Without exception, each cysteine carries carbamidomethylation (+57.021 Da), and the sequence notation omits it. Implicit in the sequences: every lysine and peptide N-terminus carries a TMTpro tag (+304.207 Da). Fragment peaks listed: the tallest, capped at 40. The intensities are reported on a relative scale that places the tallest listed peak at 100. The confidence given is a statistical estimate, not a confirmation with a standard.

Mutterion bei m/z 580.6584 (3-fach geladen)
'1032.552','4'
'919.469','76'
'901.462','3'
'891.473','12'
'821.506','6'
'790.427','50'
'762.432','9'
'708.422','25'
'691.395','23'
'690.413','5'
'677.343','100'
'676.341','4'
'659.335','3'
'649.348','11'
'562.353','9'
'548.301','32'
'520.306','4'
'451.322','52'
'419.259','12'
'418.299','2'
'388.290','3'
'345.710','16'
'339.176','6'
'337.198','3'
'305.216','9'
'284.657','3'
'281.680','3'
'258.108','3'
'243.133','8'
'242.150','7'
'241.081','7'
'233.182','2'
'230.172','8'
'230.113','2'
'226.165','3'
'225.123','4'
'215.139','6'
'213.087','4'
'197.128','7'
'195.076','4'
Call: NEELEIQEK
Confidence in the match: confident, 99%
PTMs: only the fixed ones; Molecular formula: C63[13C]14H128N14[15N]4O26; Error: -3.7 ppm; Matched intensity: 90%; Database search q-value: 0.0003; Taxon: Homo sapiens; Measured neutral mass: 1738.953 Da; Order not shown by the fragments: Q7-E8
Fragment annotation:
b3+ 677.34
b5+ 919.47
y1+ 451.32
b4+ 790.43
b2+ 548.30
y3+ 708.42
y3-NH3+ 691.40
y3-H2O++ 345.71
b1+ 419.26
a5+ 891.47
a3+ 649.35
tag ion 305.22
y2-H2O+ 562.35
a4+ 762.43
EL internal 243.13
IQ internal 242.15
EL-CO internal 215.14
y4+ 821.51
y3-H2O+ 690.41
b6+ 1032.55
EL-H2O internal 225.12
a2+ 520.31
b5-H2O+ 901.46
y1++ 226.17
y2-H2O++ 281.68
b3-H2O+ 659.34
QE internal 258.11
QE-CO internal 230.11

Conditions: Source species: Homo sapiens. The sample: material: cells. Enzymatic digestion was performed using trypsin. Fragmentation type: HCD.